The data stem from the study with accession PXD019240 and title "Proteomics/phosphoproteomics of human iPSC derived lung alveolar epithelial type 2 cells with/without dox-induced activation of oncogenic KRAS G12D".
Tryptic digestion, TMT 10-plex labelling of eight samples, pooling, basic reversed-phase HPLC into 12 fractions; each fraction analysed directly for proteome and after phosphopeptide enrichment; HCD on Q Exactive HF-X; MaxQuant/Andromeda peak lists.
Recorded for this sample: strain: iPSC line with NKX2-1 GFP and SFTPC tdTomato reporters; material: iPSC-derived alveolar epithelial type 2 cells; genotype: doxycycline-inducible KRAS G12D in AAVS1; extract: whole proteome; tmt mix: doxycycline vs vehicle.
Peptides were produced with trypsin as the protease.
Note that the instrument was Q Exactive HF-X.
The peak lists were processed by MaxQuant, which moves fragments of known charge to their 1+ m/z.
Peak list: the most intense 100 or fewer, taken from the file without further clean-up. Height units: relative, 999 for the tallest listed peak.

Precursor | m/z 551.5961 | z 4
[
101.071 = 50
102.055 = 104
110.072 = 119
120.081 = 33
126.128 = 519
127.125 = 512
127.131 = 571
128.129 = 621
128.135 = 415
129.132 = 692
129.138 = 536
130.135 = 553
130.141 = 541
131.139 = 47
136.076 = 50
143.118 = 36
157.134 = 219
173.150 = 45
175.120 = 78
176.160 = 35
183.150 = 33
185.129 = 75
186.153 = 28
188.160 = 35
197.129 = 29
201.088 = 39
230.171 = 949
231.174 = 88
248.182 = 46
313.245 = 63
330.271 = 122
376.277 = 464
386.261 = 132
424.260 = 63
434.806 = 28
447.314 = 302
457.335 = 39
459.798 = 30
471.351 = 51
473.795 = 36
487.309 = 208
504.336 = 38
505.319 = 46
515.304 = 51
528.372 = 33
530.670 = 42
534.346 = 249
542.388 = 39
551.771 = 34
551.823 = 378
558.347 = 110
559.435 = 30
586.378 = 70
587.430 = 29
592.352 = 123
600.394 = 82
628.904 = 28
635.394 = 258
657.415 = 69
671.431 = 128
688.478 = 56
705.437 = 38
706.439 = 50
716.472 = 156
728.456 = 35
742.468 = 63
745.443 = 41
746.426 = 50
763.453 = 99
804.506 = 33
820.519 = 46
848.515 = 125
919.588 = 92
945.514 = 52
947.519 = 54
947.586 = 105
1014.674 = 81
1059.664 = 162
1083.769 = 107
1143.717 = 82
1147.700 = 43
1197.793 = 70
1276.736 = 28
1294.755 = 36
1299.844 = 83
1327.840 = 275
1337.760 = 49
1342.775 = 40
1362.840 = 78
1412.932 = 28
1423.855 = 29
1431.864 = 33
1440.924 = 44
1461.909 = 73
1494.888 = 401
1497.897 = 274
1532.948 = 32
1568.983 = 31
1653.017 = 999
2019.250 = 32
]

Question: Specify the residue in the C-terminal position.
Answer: Lysine, symbol K.

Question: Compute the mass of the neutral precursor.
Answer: First m/z − 1.00728, then × 4: 2202.355 Da.

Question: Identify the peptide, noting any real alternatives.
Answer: ALK[TMT6plex]EAVK[TMT6plex]EIQTSAK[TMT6plex]
Assignment confidence: 99%

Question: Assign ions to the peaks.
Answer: immonium Q at 101.071, immonium E at 102.055, reporter at 126.128, reporter at 127.125, reporter at 127.131, reporter at 128.129, reporter at 128.135, reporter at 129.132, reporter at 129.138, reporter at 130.135, reporter at 130.141, reporter at 131.139, a2 at 157.134, b2 at 185.129, whole tag at 230.171, whole tag iso1 at 231.174, y1 at 376.277, y2 at 447.314, internal-AVK[TMT6plex] at 528.372, y3 at 534.346, b3 at 542.388, internal-K[TMT6plex]EA at 558.347, internal-VK[TMT6plex]E at 586.378, internal-LK[TMT6plex]E at 600.394, y4 at 635.394, internal-K[TMT6plex]EAV at 657.415, b4 at 671.431, internal-K[TMT6plex]EIQ at 728.456, b5 at 742.468, y5-H2O at 745.443, y5-NH3 at 746.426, y5 at 763.453, a8 at 1299.844, b8 at 1327.840, y8 at 1362.840, a9 at 1412.932, b9 at 1440.924, y9 at 1461.909, y10 at 1532.948, b10 at 1568.983, b11-NH3 at 1653.017, y12 at 2019.250

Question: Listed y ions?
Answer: y1, y2, y3, y4, y5, y8, y9, y10 and y12.

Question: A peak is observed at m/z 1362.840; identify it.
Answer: m/z 1362.840: y8, the last 8 residues (KEIQTSAK), charge 1+.